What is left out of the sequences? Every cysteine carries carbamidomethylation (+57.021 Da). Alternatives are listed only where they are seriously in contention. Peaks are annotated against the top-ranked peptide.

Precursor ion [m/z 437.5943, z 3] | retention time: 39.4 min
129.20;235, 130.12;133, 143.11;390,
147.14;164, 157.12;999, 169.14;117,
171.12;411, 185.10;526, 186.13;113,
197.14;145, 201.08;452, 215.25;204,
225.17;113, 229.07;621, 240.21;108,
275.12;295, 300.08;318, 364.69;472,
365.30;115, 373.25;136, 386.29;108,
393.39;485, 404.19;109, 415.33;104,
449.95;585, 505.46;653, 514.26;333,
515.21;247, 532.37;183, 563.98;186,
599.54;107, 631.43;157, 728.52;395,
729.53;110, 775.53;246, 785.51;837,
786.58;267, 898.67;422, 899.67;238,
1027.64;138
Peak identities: 147.14 is y1, 157.12 is a2, 185.10 is b2, 275.12 is y2, 364.69 is y6^2, 386.29 is y3-H2O, 393.39 is y7^2, 404.19 is y3, 449.95 is y8^2, 514.26 is y9^2, 532.37 is y4, 563.98 is y10^2, 599.54 is y11^2, 631.43 is y5, 728.52 is y6, 729.53 is y6+i, 785.51 is y7, 786.58 is y7+i, 898.67 is y8, 899.67 is y8+i, 1027.64 is y9
Likeliest peptide: LAVELGPVQEKK
Match confidence: 0.99
PTMs: none
Calculated mass: 1309.7606 Da
Error: +0.4 ppm
Explained intensity: 59%

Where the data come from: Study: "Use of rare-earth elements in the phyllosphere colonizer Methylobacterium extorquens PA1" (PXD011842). Species sampled: Methylorubrum extorquens PA1. Conditions of this sample: strain: PA1; material: bacterial cells. Proteins were cut into peptides with trypsin. MS/MS on Orbitrap Fusion, fragmentation by HCD. Fragment m/z values are accurate only to about 0.5.